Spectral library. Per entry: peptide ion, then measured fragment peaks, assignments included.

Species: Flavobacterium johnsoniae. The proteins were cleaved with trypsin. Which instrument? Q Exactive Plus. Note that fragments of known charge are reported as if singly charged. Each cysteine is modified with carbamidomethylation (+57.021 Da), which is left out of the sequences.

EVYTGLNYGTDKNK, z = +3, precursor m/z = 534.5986
119.049 4
129.102 17 y1-H2O+
130.086 5 y1-NH3+
136.076 100 imm(Y)
138.091 3
142.032 4
143.118 10 int. GL-CO
147.113 12 y1+
159.076 5 int. TG
167.056 3
171.113 5 int. GL
175.119 4
178.053 5
181.061 7
183.113 29
192.102 9
198.087 5
201.123 41 a2+
210.026 3
211.108 5 b2-H2O+
215.065 4
225.043 4
229.118 7 b2+
233.043 3
237.123 16 int. YT-CO
239.095 9
247.108 5 int. YT-H2O
250.119 4
261.155 8 y2+
265.117 11 int. YT
284.089 3
285.155 7 int. GLN
295.104 3
299.062 5
304.129 4 int. YTG-H2O
322.141 4 int. YTG
341.192 4
369.189 5
389.252 6 y3+
417.258 4
441.172 3
454.282 3
475.220 3 b4-H2O+
514.232 3
546.278 3 y10-H2O++
605.323 4 y5+
610.803 4
662.346 31 y6+
738.432 3
808.396 3
825.408 25 y7+
853.460 3
922.430 8 b8-H2O+
939.454 41 y8+
1052.536 12 y9+
1109.559 42 y10+
1192.596 6 y11-H2O+
1210.606 39 y11+
1355.666 7 y12-H2O+
1373.672 16 y12+
1627.830 8
1742.861 5
1854.879 4
1871.895 3
Probability correct: 99%